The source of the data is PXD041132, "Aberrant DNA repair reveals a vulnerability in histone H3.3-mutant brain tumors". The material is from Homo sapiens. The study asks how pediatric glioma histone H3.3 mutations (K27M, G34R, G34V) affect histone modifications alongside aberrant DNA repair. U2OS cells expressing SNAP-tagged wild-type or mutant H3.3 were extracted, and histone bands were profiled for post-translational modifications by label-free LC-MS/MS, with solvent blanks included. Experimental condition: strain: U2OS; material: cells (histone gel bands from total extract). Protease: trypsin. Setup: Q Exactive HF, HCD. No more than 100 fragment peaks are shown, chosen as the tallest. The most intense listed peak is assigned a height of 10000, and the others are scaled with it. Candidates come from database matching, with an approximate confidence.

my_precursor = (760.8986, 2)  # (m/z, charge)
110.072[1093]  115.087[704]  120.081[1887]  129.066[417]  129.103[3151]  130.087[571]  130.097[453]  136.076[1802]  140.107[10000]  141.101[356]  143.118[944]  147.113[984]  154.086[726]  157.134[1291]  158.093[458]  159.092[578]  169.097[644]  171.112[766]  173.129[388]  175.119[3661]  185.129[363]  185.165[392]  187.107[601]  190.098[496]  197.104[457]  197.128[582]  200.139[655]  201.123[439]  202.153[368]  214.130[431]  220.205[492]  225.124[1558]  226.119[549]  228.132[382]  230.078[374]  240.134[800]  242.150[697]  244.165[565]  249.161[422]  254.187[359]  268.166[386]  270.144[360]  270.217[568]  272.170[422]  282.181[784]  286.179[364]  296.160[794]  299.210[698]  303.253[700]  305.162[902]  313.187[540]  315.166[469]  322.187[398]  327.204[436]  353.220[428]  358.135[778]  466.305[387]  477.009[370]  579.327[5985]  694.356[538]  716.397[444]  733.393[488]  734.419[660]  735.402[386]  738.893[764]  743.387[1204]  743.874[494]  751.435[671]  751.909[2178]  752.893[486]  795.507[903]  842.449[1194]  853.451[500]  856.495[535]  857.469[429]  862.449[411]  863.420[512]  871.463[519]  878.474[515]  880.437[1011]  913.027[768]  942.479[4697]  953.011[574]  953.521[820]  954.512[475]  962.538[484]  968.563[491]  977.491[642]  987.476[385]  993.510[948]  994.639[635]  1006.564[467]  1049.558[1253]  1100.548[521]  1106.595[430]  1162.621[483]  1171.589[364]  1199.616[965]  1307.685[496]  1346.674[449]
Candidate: GRSNLLWDTGVFR [fairly high]
Molecular formula: C68H105N21O19
Calculated monoisotopic mass: 1519.7896 Da
Mass error: -4.5 ppm
Explained intensity: 31%
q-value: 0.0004
Stretches of unproven order: G1-R2, S3-N4, T9-G10
Annotated peaks: {"175.12": "y1", "322.19": "y2", "579.33": "y5", "694.36": "y6", "880.44": "y7", "993.51": "y8", "1106.60": "y9", "1307.69": "y11", "214.13": "b2", "942.48": "b8", "1100.55": "b10", "1199.62": "b11", "1346.67": "b12", "158.09": "y1-NH3", "305.16": "y2-NH3", "863.42": "y7-NH3", "197.10": "b2-NH3", "751.91": "parent-H2O++", "315.17": "int. SNL", "120.08": "imm(F)", "159.09": "imm(W)"}